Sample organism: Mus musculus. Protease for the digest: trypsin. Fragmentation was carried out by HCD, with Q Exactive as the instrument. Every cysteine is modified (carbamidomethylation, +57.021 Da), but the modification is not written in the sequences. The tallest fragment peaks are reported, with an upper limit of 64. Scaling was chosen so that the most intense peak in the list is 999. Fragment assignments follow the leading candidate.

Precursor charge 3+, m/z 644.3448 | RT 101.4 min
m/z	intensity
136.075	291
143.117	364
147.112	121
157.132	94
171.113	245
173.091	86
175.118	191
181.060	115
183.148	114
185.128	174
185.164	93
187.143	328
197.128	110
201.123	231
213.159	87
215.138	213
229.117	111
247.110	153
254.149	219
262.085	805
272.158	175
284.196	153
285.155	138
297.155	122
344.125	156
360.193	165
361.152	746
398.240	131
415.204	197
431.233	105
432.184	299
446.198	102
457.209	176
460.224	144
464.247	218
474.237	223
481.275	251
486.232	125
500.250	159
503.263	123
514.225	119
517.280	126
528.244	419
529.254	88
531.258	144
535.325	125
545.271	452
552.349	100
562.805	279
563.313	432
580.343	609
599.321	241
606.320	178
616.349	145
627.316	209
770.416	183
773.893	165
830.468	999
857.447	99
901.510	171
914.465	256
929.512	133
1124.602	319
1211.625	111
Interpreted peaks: 147.112 is y1 +K; 770.416 is y7; 857.447 is y8 +S; 914.465 is y9 +G; 1124.602 is y11 +PL; 562.805 is y11++; 1211.625 is y12 +S; 606.320 is y12++; 773.893 is y15++ +TAY; 171.113 is b2 +GI; 272.158 is b3 +T; 201.123 is y2-NH3; 254.149 is b3-H2O; 143.117 is a2; 136.075 is imm(Y)
Best match: GITITAYSPLGSPDRPSAK (99%)
Chemical formula: C85H139N23O28 | Calculated mass: 1930.0160 Da | Explained intensity: 23% | Backbone bonds with an ion: 9 of 18 | Protein's organism: Mus musculus | Precursor neutral mass: 1930.013 Da | Order not shown by the fragments: G1-I2, T5-Y7, P9-L10, P13-A18